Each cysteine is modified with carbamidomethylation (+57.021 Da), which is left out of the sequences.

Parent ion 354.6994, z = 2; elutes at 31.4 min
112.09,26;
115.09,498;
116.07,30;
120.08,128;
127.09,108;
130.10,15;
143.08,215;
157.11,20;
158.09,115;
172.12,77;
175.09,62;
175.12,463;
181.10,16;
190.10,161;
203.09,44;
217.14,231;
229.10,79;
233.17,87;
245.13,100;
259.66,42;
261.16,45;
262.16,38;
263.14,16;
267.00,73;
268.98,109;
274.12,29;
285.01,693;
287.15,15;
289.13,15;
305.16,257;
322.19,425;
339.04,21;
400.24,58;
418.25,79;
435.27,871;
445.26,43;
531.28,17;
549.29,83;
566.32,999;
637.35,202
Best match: AAMLFR [0.99]
Calculated mass: 707.3789 Da | Error: +7.6 ppm | From protein: Phosphoinositide 3-kinase regulatory subunit 4 (PIK3R4, Q99570) | Position in protein: 98-103 | Residues the ladder does not order: none
Assigned peaks: 175.12 = y1, 322.19 = y2, 435.27 = y3, 566.32 = y4, 637.35 = y5, 143.08 = b2, 274.12 = b3, 157.11 = y1-H2O, 158.09 = y1-NH3, 305.16 = y2-NH3, 418.25 = y3-NH3, 549.29 = y4-NH3, 115.09 = a2, 175.09 = int(AM-CO), 203.09 = int(AM), 217.14 = int(ML-CO), 233.17 = int(LF-CO), 245.13 = int(ML), 261.16 = int(LF), 112.09 = Imm-R-NH3, 120.08 = Imm-F

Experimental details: The sample was obtained from Homo sapiens. The peptides result from digestion with trypsin. The spectra were recorded with HCD fragmentation.